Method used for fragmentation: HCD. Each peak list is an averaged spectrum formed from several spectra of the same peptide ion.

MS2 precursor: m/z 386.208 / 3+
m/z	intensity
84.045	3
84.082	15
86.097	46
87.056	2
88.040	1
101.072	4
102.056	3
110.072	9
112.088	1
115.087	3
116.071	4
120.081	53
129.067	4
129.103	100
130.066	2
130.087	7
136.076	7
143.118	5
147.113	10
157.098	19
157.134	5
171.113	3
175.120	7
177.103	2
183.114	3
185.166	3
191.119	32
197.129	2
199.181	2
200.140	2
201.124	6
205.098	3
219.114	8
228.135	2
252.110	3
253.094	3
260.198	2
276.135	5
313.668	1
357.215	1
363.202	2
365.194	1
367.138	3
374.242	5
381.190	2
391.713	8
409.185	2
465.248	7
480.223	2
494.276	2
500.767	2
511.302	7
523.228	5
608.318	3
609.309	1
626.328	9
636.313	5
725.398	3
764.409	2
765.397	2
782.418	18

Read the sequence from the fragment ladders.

The neutral mass of the precursor (m/z 386.208, 3+) is 1155.602 Da.

y series | from C-terminus | start H2O + H+ (19.018):
y1 147.113: +128.095 = K
y2 260.198: +113.085 = L/I
y3 374.242: +114.044 = N
y4 511.302: +137.060 = H
y5 626.328: +115.026 = D
y6 725.398: +99.070 = V
y7 782.418: +57.020 = G
Interval from the last y ion to the full peptide (MH+): 374.19 = an unassigned stretch

b ions read from the N-terminal end; the starting point is a proton (1.007):
b? 157.098: +156.091 = a gap that may be R, or G + V (this step gives no order)
b? 228.135: +71.037 = A

Across the two ladders, b 228.135 to the complement of y 782.418: 147.06 = F

Result: [gap 156.091]AFGVDHNLK, incomplete where a mass is shown. Each L may be isoleucine.

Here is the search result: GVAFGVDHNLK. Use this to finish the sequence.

GV accounts for the 156.091 gap (calc. 156.090).
Calculated mass 1155.604 Da; observed 1155.602 Da.

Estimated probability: 99%
Ions assigned:
immonium K-NH3: 84.08
immonium L/I: 86.10
immonium N: 87.06
immonium D: 88.04
immonium H: 110.07
immonium F: 120.08
a2: 129.10
y1-NH3: 130.09
int VA-CO: 143.12
y1: 147.11
b2: 157.10
int VA: 171.11
int FG-CO: 177.10
int AF-CO: 191.12
a3: 200.14
int FG: 205.10
int AF: 219.11
b3: 228.14
int HN: 252.11
int DH: 253.09
y2: 260.20
int AFG: 276.14
y5++: 313.67
y3-NH3: 357.22
y6++: 363.20
int HNL: 365.19
int DHN: 367.14
y3: 374.24
y7++: 391.71
int GVDH: 409.19
y8++: 465.25
int DHNL: 480.22
y4-NH3: 494.28
y9++: 500.77
y4: 511.30
y5-H2O: 608.32
y5: 626.33
y6: 725.40
y7-H2O: 764.41
y7: 782.42